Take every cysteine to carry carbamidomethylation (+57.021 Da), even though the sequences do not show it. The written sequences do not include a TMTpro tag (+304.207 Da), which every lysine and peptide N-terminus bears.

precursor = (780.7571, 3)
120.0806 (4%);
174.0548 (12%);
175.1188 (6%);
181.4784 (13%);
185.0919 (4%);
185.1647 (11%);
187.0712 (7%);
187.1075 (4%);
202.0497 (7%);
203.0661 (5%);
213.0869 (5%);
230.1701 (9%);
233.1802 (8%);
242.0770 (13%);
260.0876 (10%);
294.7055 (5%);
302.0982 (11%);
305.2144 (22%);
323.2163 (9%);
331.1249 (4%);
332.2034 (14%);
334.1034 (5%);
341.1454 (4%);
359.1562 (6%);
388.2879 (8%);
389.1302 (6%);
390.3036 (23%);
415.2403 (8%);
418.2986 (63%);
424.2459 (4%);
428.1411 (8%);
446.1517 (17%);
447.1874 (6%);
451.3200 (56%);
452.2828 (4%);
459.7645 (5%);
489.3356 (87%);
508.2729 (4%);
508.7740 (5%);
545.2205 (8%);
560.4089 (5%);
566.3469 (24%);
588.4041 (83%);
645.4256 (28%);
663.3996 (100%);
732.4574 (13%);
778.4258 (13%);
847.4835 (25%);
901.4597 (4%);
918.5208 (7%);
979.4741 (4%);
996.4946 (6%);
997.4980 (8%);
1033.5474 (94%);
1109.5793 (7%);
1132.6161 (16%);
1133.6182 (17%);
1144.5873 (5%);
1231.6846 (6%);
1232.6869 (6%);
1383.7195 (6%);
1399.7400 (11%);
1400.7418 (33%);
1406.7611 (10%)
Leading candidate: IAVGSDADVVIW(+31.99)DPDK [0.90]
Precursor error: -0.5 ppm
Explained intensity: 77%
Bonds covered: 15 of 15
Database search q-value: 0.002
Measured neutral mass: 2339.249 Da
Explained peaks:
120.0806 (4%) = ?;
174.0548 (12%) = ?;
175.1188 (6%) = ?;
181.4784 (13%) = ?;
185.0919 (4%) = DP-CO internal;
185.1647 (11%) = ?;
187.0712 (7%) = DA internal;
187.1075 (4%) = ?;
202.0497 (7%) = ?;
203.0661 (5%) = SD internal;
213.0869 (5%) = DP internal;
230.1701 (9%) = ?;
233.1802 (8%) = ?;
242.0770 (13%) = GSD-H2O internal;
260.0876 (10%) = GSD internal;
294.7055 (5%) = ?;
302.0982 (11%) = DAD internal;
305.2144 (22%) = cleaved tag;
323.2163 (9%) = ?;
331.1249 (4%) = GSDA internal;
332.2034 (14%) = y3++;
334.1034 (5%) = W(+31.99)D internal;
341.1454 (4%) = ?;
359.1562 (6%) = VGSD internal;
388.2879 (8%) = ?;
389.1302 (6%) = SDAD internal;
390.3036 (23%) = a1;
415.2403 (8%) = ?;
418.2986 (63%) = b1;
424.2459 (4%) = ?;
428.1411 (8%) = ?;
446.1517 (17%) = ?;
447.1874 (6%) = IW(+31.99)D internal;
451.3200 (56%) = y1;
452.2828 (4%) = ?;
459.7645 (5%) = ?;
489.3356 (87%) = b2;
508.2729 (4%) = ?;
508.7740 (5%) = ?;
545.2205 (8%) = ?;
560.4089 (5%) = a3;
566.3469 (24%) = y2;
588.4041 (83%) = b3;
645.4256 (28%) = b4;
663.3996 (100%) = y3;
732.4574 (13%) = b5;
778.4258 (13%) = y4;
847.4835 (25%) = b6;
901.4597 (4%) = ?;
918.5208 (7%) = b7;
979.4741 (4%) = y5-NH3;
996.4946 (6%) = y5;
997.4980 (8%) = ?;
1033.5474 (94%) = b8;
1109.5793 (7%) = y6;
1132.6161 (16%) = b9;
1133.6182 (17%) = b9 iso1;
1144.5873 (5%) = ?;
1231.6846 (6%) = b10;
1232.6869 (6%) = b10 iso1;
1383.7195 (6%) = ?;
1399.7400 (11%) = ?;
1400.7418 (33%) = ?;
1406.7611 (10%) = ?

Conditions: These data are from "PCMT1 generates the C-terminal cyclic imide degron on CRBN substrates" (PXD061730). Species listed for the study: Homo sapiens and Mus musculus. The digestion used trypsin. MS2 spectra: HCD, acquired on Orbitrap Eclipse.